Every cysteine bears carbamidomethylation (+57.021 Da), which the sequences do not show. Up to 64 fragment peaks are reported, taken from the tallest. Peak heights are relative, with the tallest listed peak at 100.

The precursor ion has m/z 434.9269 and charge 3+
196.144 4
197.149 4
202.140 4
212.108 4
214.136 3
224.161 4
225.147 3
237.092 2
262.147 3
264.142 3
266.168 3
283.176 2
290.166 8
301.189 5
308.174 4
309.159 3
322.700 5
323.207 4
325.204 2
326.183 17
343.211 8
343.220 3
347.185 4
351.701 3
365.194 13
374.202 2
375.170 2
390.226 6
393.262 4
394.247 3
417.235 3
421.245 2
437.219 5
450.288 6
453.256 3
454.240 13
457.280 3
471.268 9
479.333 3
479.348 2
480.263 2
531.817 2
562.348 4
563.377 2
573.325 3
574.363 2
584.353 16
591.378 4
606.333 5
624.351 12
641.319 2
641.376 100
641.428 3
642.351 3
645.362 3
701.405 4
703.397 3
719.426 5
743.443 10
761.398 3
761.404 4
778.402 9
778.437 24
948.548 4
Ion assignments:
308.174,int GIH
322.700,b6-H2O++
326.183,y3-NH3
343.211,y3
351.701,b7-NH3++
365.194,int GIHG
394.247,b4-H2O
453.256,y4-H2O
454.240,y4-NH3
471.268,y4
584.353,y5
624.351,y6-NH3
641.376,y6
701.405,b7-H2O
719.426,b7
761.404,y7-NH3
778.437,y7
948.548,y9
Rank 1: QILGIHGLQPAR
P(correct): 99%
Modifications: none
Calculated mass: 1301.7568 Da
Error: +1.6 ppm
Explained intensity: 59%
Measured neutral mass: 1301.759 Da

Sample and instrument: The protease here was trypsin. Run on timsTOF Pro.